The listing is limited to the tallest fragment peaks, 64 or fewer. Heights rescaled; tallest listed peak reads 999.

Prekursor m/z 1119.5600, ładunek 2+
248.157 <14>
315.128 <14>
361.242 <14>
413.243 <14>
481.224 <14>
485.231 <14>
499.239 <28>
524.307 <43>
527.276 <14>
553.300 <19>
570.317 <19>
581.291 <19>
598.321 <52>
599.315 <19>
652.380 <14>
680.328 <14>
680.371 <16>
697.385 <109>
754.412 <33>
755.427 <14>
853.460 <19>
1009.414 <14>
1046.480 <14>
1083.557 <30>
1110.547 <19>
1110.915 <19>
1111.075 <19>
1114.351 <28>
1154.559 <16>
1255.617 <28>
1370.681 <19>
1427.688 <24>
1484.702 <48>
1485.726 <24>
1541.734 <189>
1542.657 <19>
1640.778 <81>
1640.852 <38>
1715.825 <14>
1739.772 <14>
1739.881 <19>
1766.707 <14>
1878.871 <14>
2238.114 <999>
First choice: GQELAVVGGGDTATEESLYLTK, almost certain, 99%
Intensity explained: 80%
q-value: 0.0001
Measured neutral mass: 2237.105 Da
Identified fragments: 248.157 -> y2 | 315.128 -> b3 | 361.242 -> y3 | 524.307 -> y4 | 581.291 -> b6-17 | 598.321 -> b6 | 680.371 -> b7-17 | 697.385 -> b7 | 754.412 -> b8 | 853.460 -> y7 | 1083.557 -> y9 | 1110.547 -> p-18(2+) | 1255.617 -> y11 | 1370.681 -> y12 | 1427.688 -> y13 | 1484.702 -> y14 | 1541.734 -> y15 | 1640.778 -> y16 | 1739.881 -> y17 | 2238.114 -> p

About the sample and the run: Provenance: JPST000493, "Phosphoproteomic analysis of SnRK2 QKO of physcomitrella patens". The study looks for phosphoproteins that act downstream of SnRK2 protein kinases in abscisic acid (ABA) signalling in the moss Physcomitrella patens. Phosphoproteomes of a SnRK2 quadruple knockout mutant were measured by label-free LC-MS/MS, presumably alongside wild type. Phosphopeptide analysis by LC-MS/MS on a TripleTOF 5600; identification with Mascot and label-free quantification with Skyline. Cleaved with trypsin. Data were collected on TripleTOF 5600.